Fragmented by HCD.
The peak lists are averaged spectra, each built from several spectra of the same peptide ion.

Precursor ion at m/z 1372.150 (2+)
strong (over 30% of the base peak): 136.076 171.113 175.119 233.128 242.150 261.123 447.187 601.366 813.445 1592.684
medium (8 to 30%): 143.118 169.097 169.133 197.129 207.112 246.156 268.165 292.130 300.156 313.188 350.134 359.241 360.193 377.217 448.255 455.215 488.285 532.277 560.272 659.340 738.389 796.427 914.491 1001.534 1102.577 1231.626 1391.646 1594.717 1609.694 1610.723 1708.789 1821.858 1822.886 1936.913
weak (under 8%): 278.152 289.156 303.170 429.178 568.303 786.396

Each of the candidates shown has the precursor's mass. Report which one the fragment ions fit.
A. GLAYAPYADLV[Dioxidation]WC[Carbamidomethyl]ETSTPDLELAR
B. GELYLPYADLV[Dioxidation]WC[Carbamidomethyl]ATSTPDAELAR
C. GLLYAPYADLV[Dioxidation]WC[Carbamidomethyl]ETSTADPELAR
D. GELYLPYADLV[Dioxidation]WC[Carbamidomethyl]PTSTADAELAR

A; GLAYAPYADLV[Dioxidation]WC[Carbamidomethyl]ETSTPDLELAR. A count of matched b and y ions gives 16 for A, 5 for B, 5 for C and 5 for D.

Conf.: 0.99
Explained peaks: y(1) (175.12), y(2) (246.16), y(3) (359.24), y(4) (488.29), y(5) (601.37), y(7) (813.45), y(8) (914.49), y(9) (1001.53), y(10) (1102.58), y(11) (1231.63), y(12) (1391.65), y(14) (1708.79), y(15) (1821.86), y(16) (1936.91), b(2) (171.11), b(3) (242.15), y(7)-NH3 (796.43), a(2) (143.12), AP internal (169.10), PY-CO internal (233.13), PY internal (261.12), ADL internal (300.16), YAD internal (350.13), PYAD internal (447.19), PDLE internal (455.22), PYADL internal (560.27), PDLEL internal (568.30), imm(Y) (136.08), y(15) isotope (1822.89)